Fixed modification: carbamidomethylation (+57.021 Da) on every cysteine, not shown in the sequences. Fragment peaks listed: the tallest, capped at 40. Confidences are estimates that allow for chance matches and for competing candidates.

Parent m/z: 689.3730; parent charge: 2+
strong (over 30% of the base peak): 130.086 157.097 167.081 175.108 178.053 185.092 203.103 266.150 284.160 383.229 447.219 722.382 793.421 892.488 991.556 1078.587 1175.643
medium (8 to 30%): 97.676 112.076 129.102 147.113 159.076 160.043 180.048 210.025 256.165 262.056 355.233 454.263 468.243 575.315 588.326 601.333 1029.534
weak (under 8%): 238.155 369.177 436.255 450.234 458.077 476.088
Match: TTPSVVAFKGNEK, probability 99%
Modified residues: none
Chemical formula: C61H100N16O20
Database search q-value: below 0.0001
Residues whose order the peaks leave open: G10-E12
Fragment ions:
m/z 147.113: y(1)
m/z 447.219: y(4)
m/z 575.315: y(5)
m/z 722.382: y(6)
m/z 793.421: y(7)
m/z 892.488: y(8)
m/z 991.556: y(9)
m/z 1078.587: y(10)
m/z 1175.643: y(11)
m/z 588.326: y(11)^2
m/z 203.103: b(2)
m/z 129.102: y(1)-H2O
m/z 130.086: y(1)-NH3
m/z 185.092: b(2)-H2O
m/z 369.177: b(4)-H2O
m/z 468.243: b(5)-H2O
m/z 175.108: a(2)
m/z 266.150: int. PSV-H2O
m/z 284.160: int. PSV
m/z 383.229: int. PSVV
m/z 454.263: int. PSVVA
m/z 601.333: int. PSVVAF

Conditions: Species listed for the study: Leishmania tarentolae and Trypanosoma cruzi cruzi. The proteins were cleaved with trypsin. For these measurements the instrument was Q Exactive and fragmentation was done by HCD.